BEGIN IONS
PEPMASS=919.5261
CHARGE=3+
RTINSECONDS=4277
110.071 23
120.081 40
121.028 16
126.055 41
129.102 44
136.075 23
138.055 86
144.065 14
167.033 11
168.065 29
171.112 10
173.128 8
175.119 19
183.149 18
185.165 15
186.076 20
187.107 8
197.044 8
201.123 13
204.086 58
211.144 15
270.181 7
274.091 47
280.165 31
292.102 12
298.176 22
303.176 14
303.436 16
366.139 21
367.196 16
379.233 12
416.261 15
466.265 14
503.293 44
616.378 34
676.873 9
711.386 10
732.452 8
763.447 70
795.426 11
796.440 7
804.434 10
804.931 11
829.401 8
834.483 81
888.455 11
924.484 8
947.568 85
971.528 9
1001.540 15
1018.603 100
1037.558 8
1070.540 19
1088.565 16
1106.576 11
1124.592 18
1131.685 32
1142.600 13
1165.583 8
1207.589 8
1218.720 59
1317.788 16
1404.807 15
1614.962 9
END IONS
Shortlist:
1. NPNK[Hex]NVILSPLSVSIALAFLSLGAR (fairly high, 85%)
Modified residues: a hexose on K4
Chemical formula: C124H210N32O38
Calculated monoisotopic mass: 2755.5484 Da
Order not shown by the fragments: N1-V6, I7-S9, P10-L11, G23-A24
Ions assigned:
m/z 120.081: immonium F
m/z 171.112: internal-LG
m/z 173.128: internal-LS-CO
m/z 175.119: y1
m/z 183.149: internal-PL-CO
m/z 187.107: internal-SV
m/z 201.123: internal-LS
m/z 211.144: internal-PL
m/z 280.165: internal-LSP-H2O
m/z 298.176: internal-LSP
m/z 303.176: y3
m/z 416.261: y4
m/z 503.293: y5
m/z 616.378: y6
m/z 676.873: b11²⁺
m/z 711.386: b12-H2O²⁺
m/z 763.447: y7
m/z 804.434: b14-H2O²⁺
m/z 804.931: b14-NH3²⁺
m/z 829.401: b6
m/z 834.483: y8
m/z 924.484: b7-H2O
m/z 947.568: y9
m/z 1018.603: y10
m/z 1037.558: b8-H2O
m/z 1124.592: b9-H2O
m/z 1131.685: y11
m/z 1142.600: b9
m/z 1218.720: y12
m/z 1317.788: y13
m/z 1404.807: y14
m/z 1614.962: y16

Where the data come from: The protease used was trypsin. Source instrument: Q Exactive HF-X.